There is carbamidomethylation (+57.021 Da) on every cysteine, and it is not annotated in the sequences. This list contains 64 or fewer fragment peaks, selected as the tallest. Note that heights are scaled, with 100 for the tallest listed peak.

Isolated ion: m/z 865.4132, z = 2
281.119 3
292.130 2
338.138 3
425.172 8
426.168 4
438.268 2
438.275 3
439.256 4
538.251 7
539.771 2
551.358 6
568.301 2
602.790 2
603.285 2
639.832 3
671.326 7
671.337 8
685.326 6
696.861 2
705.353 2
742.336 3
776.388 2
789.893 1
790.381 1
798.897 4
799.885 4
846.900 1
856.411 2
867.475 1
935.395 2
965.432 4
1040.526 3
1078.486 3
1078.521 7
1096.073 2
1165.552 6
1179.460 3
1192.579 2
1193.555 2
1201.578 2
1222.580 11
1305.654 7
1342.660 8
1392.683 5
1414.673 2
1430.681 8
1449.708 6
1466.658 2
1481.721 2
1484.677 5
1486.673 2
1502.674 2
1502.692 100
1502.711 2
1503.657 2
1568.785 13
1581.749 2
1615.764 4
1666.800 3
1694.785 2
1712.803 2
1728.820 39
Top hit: NLPLIDEHEMLSGFD
Estimated confidence: very strong
Modified residues: none; Elemental formula: C76H116N18O26S; Calculated monoisotopic mass: 1728.8029 Da; Mass error: +5.2 ppm; Explained intensity: 49%; Cleavages seen: 10 of 14; Source protein: Virion protein (A0A6M4B745); Order not shown by the fragments: P3-L4, D6-E7, H8-M10
Identified fragments: 338.138 -> y3, 425.172 -> y4, 538.251 -> y5, 935.395 -> y8, 1179.460 -> y10, 1502.692 -> y13, 1615.764 -> y14, 438.268 -> b4, 551.358 -> b5, 1192.579 -> b10, 1305.654 -> b11, 1392.683 -> b12, 1449.708 -> b13, 798.897 -> b14++, 1484.677 -> y13-H2O, 789.893 -> b14-H2O++, 790.381 -> b14-NH3++, 856.411 -> p-H2O++, 292.130 -> internal SGF, 439.256 -> internal PLID, 568.301 -> internal PLIDE

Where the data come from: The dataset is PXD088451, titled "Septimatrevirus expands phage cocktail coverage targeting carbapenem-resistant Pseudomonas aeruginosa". The protein sample was treated with trypsin for digestion. Instrument = timsTOF HT.